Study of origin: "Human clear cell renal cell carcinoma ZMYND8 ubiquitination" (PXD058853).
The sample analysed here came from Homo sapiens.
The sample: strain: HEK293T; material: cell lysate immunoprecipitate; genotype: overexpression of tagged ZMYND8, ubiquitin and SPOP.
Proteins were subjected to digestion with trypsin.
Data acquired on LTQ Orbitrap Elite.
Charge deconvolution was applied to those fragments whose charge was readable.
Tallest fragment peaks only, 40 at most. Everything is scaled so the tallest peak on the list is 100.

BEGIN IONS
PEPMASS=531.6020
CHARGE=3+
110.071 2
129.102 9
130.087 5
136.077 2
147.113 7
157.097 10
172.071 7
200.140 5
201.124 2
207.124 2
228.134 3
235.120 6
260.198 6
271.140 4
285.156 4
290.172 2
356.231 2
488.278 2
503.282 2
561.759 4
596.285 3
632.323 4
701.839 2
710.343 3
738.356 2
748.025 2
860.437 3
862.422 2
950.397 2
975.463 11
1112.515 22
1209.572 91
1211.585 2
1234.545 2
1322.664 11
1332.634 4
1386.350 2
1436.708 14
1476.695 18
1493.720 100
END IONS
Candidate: VGNLPHDIDENELK 99%
Elemental formula: C68H109N19O25 | Calculated monoisotopic mass: 1591.7842 Da | Mass error: -0.0 ppm | Explained intensity: 92% | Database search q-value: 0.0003 | From protein: Ras GTPase-activating protein-binding protein 2 (G3BP2, Q9UN86) | Position in protein: 335-348 | Species: Homo sapiens | Peptide ends: one end was not made by the enzyme
Peak annotations: {"imm(H)": 110.07, "a_2": 129.10, "y_1-NH3": 130.09, "y_1": 147.11, "b_2": 157.10, "internal GN": 172.07, "internal NL-CO": 200.14, "internal PH-CO": 207.12, "internal NL": 228.13, "internal PH": 235.12, "y_2": 260.20, "b_3": 271.14, "internal GNL": 285.16, "y_4": 503.28, "y_10-H2O^2": 596.29, "y_5": 632.32, "y_12-NH3^2": 710.34, "y_13-H2O^2": 738.36, "y_7": 860.44, "y_8": 975.46, "y_9": 1112.52, "y_10": 1209.57, "y_11": 1322.66, "y_12": 1436.71, "y_13-NH3": 1476.70, "y_13": 1493.72}